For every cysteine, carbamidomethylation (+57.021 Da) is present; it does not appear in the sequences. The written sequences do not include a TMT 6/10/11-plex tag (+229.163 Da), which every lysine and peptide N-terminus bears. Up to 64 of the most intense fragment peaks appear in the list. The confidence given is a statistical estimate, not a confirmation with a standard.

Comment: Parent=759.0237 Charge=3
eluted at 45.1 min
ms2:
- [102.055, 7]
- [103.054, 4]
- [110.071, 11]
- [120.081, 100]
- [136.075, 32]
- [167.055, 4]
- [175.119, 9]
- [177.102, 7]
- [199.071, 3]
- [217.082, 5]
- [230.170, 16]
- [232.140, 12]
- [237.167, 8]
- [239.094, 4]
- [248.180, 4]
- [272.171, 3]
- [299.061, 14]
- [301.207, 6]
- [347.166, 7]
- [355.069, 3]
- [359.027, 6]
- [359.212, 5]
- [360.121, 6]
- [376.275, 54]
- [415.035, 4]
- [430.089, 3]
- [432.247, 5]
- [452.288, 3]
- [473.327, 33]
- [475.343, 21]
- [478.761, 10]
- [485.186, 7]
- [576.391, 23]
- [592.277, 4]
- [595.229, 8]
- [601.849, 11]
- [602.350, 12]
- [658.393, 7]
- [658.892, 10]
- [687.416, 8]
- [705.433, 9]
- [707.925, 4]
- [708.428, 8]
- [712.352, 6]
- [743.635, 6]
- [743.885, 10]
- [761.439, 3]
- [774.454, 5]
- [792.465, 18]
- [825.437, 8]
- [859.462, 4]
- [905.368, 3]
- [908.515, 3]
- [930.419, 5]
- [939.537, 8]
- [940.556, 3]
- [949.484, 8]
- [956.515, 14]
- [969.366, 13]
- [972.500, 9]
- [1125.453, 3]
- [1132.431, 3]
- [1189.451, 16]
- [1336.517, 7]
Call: AMCM(+15.99)DDYGFFSETVK (prob. 0.99)
Molecular formula: C94[13C]8H153N19[15N]2O31S3
Intensity explained: 55%
Cleavages seen: 12 of 14
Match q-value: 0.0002
Measured neutral mass: 2274.049 Da
Order not fixed by the main ion series: M4-D6
Annotation: 102.055 immonium E, 120.081 immonium F, 136.075 immonium Y, 199.071 internal-SE-18, 217.082 internal-SE, 230.170 whole tag, 301.207 b1, 376.275 y1, 432.247 b2, 475.343 y2, 576.391 y3, 592.277 b3, 687.416 y4-18, 705.433 y4, 774.454 y5-18, 792.465 y5, 905.368 b6-64, 939.537 y6, 969.366 b6, 1125.453 b8-64, 1132.431 b7, 1189.451 b8, 1336.517 b9

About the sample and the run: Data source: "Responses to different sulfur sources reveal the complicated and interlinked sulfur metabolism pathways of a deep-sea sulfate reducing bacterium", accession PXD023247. Species: Oceanidesulfovibrio marinus. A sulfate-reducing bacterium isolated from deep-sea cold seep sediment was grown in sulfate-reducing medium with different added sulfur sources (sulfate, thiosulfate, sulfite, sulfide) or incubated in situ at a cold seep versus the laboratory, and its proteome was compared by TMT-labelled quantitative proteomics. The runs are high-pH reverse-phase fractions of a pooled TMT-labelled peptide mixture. Proteins were subjected to digestion with trypsin. Recorded with HCD fragmentation (instrument: Q Exactive Plus).